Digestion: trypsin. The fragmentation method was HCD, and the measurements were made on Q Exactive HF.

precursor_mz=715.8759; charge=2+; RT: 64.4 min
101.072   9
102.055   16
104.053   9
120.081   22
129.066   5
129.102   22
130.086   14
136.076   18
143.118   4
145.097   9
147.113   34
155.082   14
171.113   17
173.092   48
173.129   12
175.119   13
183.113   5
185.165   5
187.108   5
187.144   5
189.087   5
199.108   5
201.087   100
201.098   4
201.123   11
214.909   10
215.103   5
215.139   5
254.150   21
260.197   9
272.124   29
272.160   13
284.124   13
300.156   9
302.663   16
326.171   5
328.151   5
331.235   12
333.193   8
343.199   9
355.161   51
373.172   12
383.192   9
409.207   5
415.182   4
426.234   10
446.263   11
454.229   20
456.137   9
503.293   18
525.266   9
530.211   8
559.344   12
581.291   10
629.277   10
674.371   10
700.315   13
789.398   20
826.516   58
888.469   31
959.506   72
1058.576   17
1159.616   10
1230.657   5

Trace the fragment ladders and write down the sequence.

A neutral mass of 1429.737 Da follows from the precursor at m/z 715.8759 with charge 2+.

y ladder (C-terminus first), start = water + proton (19.018):
y1 147.113: +128.095 = K
y2 260.197: +113.084 = L/I
y3 331.235: +71.038 = A
y4 446.263: +115.028 = D
y5 559.344: +113.081 = L/I
y6 674.371: +115.027 = D
y7 789.398: +115.027 = D
y8 888.469: +99.071 = V
y9 959.506: +71.037 = A
y10 1058.576: +99.070 = V
y11 1159.616: +101.040 = T
y12 1230.657: +71.041 = A
Last y -> MH+ (whole peptide): 200.09 = a gap consistent with A + E

For the b series, read from the N-terminus and start from a proton (1.007):
b2 201.087: +200.080 = a gap consistent with A + E, or C + P
b3 272.124: +71.037 = A
b4 373.172: +101.048 = T

That gives [gap 200.080]ATVAVDDLDALK; these steps do not settle the rest. Leu and Ile weigh the same, so both are written L.

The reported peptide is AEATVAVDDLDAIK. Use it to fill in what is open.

Gap 200.080 -> AE (200.080)
Calculated mass 1429.730 Da; observed 1429.737 Da.

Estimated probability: 0.99
Explained peaks:
* 147.11 = y1
* 260.20 = y2
* 331.24 = y3
* 446.26 = y4
* 559.34 = y5
* 674.37 = y6
* 789.40 = y7
* 888.47 = y8
* 959.51 = y9
* 1058.58 = y10
* 1159.62 = y11
* 1230.66 = y12
* 201.09 = b2
* 272.12 = b3
* 373.17 = b4
* 129.10 = y1-H2O
* 130.09 = y1-NH3
* 355.16 = b4-H2O
* 454.23 = b5-H2O
* 525.27 = b6-H2O
* 173.09 = a2
* 143.12 = int(VA-CO)
* 171.11 = int(VA)
* 173.13 = int(TV-CO)
* 183.11 = int(TV-H2O)
* 187.11 = int(VD-CO)
* 201.12 = int(TV)
* 215.10 = int(VD)
* 254.15 = int(ATV-H2O)
* 272.16 = int(ATV)
* 300.16 = int(LDA)
* 343.20 = int(ATVA)
* 415.18 = int(DLDA)
* 102.06 = imm E